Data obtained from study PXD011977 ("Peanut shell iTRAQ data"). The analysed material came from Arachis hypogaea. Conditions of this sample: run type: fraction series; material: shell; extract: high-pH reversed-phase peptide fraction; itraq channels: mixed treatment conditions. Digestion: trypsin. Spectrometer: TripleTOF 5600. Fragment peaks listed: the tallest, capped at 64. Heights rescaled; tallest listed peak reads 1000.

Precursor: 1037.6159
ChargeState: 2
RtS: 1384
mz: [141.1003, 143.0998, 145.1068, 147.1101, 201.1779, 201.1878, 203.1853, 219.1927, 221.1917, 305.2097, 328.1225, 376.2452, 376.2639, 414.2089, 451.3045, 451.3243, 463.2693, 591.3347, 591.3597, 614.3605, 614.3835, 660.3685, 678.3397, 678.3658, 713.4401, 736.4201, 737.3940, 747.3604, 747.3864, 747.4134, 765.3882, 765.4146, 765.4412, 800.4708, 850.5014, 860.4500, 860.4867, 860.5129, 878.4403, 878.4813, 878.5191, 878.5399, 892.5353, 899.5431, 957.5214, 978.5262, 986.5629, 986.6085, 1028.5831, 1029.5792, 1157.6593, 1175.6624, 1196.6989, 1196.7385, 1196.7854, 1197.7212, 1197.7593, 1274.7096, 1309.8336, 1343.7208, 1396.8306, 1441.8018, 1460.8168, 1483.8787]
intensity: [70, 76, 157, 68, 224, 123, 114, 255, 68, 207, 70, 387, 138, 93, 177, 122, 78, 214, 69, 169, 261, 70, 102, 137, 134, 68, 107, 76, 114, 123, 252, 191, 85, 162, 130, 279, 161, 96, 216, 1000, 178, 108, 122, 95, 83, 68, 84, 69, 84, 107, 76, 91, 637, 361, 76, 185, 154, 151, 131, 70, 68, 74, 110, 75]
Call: (itraq8)-ASQSSIPLSVSVYK(itraq8)
Estimated probability: 0.99
Mods: an iTRAQ 8-plex tag on the N-terminus and an iTRAQ 8-plex tag on K14
Mass error: +11.6 ppm
Order not shown by the fragments: P7-L8
Peak annotations: b6 = 878.4813, b1 = 376.2452, y8 = 1196.7385, y2 = 614.3835, b3 = 591.3347, cleaved tag = 305.2097, b5 = 765.4146, y4 = 800.4708, b6-H2O = 860.4867, b10 = 1274.7096, b4 = 678.3658, y3 = 713.4401, y1 = 451.3243, b5-H2O = 747.3864, b12 = 1460.8168, y5 = 899.5431, b9 = 1175.6624, y6 = 986.5629, precursor-H2O(2+) = 1028.5831, b7-H2O = 957.5214, b2 = 463.2693, b9-H2O = 1157.6593, y11 = 1483.8787, b11-H2O = 1343.7208, b4-H2O = 660.3685, y10 = 1396.8306